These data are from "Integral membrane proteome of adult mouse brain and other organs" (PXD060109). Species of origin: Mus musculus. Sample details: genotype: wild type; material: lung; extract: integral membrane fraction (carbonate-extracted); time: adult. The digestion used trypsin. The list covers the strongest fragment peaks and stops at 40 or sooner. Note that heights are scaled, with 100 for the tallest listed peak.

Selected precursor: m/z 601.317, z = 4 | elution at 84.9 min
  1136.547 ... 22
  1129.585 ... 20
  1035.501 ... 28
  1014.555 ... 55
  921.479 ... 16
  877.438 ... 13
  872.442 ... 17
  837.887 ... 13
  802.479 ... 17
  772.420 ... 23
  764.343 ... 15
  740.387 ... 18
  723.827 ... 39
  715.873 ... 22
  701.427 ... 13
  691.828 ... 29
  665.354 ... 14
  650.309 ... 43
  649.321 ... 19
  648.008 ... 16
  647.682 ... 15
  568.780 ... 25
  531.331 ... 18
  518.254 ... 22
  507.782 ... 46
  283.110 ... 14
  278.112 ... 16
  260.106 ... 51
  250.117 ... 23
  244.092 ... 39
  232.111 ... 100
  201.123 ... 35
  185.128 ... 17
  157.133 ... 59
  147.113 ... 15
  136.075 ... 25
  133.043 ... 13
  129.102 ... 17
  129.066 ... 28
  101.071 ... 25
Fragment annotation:
147.113: y1 +K
921.479: y17 2+
647.682: y18 3+ +V
185.128: b2 +AI
129.102: y1-H2O
157.133: a2
136.075: Y immonium
Peptide candidates:
1. AINYVVAHVFKEESGARPDATK | low, 60%
Precursor neutral mass: 2401.239 Da
Likely interfering peptide: GADIM[Oxidation]YTGTLDC[Carbamidomethyl]WRK (3+, m/z 601.61): b2 129.066, b3 244.092, y4 649.321, y6 877.438, y8 1035.501, y9 1136.547